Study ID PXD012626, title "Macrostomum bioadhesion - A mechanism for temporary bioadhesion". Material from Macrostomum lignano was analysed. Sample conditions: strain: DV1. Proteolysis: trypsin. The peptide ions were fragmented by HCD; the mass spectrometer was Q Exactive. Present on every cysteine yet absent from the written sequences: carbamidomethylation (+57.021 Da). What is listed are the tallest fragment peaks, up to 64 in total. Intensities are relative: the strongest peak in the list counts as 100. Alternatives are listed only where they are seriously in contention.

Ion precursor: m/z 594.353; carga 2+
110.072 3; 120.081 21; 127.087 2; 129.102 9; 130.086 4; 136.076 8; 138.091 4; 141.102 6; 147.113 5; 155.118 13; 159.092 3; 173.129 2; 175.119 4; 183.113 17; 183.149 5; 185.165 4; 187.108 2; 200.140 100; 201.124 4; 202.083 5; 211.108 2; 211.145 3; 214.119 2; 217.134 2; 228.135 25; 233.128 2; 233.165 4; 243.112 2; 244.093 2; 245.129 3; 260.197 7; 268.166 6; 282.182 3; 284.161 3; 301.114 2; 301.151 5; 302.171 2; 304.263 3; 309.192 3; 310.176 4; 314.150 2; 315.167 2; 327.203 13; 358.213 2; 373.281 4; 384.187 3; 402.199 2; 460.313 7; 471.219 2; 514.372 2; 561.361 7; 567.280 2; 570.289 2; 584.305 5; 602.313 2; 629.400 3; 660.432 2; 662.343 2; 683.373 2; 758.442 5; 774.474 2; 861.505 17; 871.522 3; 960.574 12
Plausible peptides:
1. NLVSNVTSLLK (near certain, 99%)
PTMs: none; Chemical formula: C52H94N14O17; Bond coverage: 9 of 10; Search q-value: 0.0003; Order taken from the database: N1-L2
Peak assignments:
110.072 3 <none>; 120.081 21 <none>; 127.087 2 <none>; 129.102 9 <y1-H2O>; 130.086 4 <y1-NH3>; 136.076 8 <none>; 138.091 4 <none>; 141.102 6 <none>; 147.113 5 <y1>; 155.118 13 <none>; 159.092 3 <none>; 173.129 2 <int. VT-CO>; 175.119 4 <none>; 183.113 17 <int. VT-H2O>; 183.149 5 <none>; 185.165 4 <none>; 187.108 2 <int. VS>; 200.140 100 <a2>; 201.124 4 <int. VT>; 202.083 5 <int. SN>; 211.108 2 <b2-NH3>; 211.145 3 <none>; 214.119 2 <int. NV>; 217.134 2 <none>; 228.135 25 <b2>; 233.128 2 <none>; 233.165 4 <none>; 243.112 2 <none>; 244.093 2 <none>; 245.129 3 <none>; 260.197 7 <y2>; 268.166 6 <none>; 282.182 3 <none>; 284.161 3 <int. TSL-H2O>; 301.114 2 <none>; 301.151 5 <int. VSN>; 302.171 2 <int. TSL>; 304.263 3 <none>; 309.192 3 <b3-H2O>; 310.176 4 <b3-NH3>; 314.150 2 <none>; 315.167 2 <int. NVT>; 327.203 13 <b3>; 358.213 2 <none>; 373.281 4 <y3>; 384.187 3 <none>; 402.199 2 <int. SNVT>; 460.313 7 <y4>; 471.219 2 <none>; 514.372 2 <none>; 561.361 7 <y5>; 567.280 2 <none>; 570.289 2 <none>; 584.305 5 <none>; 602.313 2 <none>; 629.400 3 <none>; 660.432 2 <y6>; 662.343 2 <none>; 683.373 2 <none>; 758.442 5 <none>; 774.474 2 <y7>; 861.505 17 <y8>; 871.522 3 <none>; 960.574 12 <y9>